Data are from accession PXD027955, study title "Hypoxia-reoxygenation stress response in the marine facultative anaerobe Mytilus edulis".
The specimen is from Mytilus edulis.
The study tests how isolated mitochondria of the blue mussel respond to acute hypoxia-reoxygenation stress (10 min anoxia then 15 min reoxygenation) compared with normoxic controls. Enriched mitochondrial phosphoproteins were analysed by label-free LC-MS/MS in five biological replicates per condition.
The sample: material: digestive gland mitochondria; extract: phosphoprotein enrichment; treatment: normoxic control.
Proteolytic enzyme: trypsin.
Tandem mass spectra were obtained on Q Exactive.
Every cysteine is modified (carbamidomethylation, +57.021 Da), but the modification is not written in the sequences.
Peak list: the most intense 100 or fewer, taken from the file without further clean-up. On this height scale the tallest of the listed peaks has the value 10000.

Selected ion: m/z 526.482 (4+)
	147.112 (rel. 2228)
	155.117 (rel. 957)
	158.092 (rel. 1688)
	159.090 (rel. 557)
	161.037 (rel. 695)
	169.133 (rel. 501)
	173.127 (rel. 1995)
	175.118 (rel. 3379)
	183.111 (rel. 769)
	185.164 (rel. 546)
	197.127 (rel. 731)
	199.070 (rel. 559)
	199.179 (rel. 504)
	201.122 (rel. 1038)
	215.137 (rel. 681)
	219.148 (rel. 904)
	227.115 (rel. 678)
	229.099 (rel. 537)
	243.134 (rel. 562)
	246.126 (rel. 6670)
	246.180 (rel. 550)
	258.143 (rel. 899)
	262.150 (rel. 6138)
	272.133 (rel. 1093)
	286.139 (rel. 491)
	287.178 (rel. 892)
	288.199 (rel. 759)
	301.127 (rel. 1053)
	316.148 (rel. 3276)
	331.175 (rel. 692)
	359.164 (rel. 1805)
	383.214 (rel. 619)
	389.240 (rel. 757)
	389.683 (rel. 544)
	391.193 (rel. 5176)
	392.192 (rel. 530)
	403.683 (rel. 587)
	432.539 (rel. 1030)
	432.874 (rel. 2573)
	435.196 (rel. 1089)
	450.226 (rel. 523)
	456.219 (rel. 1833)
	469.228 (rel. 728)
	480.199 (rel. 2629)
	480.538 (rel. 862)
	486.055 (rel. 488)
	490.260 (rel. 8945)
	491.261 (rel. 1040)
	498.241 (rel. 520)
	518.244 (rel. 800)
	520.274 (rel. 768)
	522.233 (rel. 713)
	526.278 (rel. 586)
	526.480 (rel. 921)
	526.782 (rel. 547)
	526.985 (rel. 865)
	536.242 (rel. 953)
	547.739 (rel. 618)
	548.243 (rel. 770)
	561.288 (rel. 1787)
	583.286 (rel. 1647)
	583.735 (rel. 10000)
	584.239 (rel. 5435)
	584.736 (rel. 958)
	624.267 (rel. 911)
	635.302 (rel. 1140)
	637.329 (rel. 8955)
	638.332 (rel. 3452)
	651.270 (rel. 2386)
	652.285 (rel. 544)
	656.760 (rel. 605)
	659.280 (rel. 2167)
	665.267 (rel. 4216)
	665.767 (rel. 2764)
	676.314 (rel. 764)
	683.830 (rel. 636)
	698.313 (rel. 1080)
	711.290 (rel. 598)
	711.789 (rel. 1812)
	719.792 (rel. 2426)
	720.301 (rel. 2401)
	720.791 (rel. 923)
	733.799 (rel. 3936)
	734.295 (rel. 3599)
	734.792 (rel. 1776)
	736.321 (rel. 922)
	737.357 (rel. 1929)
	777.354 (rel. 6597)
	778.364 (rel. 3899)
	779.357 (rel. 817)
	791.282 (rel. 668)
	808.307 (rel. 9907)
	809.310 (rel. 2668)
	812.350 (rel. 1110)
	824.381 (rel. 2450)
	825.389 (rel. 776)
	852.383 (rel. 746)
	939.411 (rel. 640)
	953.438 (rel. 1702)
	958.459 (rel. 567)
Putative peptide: RDYEEDSRDYHFVESR
Reliability: 99%
Calculated mass: 2101.9090 Da
Share of listed intensity explained: 53%
Cleavages seen: 10 of 15
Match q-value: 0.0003
From protein: DLG1 (MEDL_20733, A0A8S3RHZ5)
Protein positions: 733-748
Taxon: Mytilus edulis
Precursor neutral mass: 2101.899 Da
Order not fixed by the main ion series: R1-D2, E4-D6, S7-D9
Assigned peaks: 583.735 b9 2+; 808.307 b6; 637.329 y5; 490.260 y4; 262.150 y2; 584.239 b9 2+ iso1; 391.193 y3; 665.267 b10 2+; 733.799 b11 2+; 734.295 b11 2+ iso1; 638.332 y5 iso1; 175.118 y1; 316.148 int VES; 665.767 b10 2+ iso1; 809.310 b6 iso1; 359.164 int DSR; 734.792 b11 2+ iso2; 158.092 y1-NH3; 272.133 b2; 435.196 b3; 301.127 int YH; 491.261 y4 iso1; 432.539 y10 3+; 584.736 b9 2+ iso2; 526.480 precursor 4+; 469.228 y7 2+; 522.233 precursor-NH3 4+; 791.282 b6-NH3; 656.760 b10-NH3 2+; 392.192 y3 iso1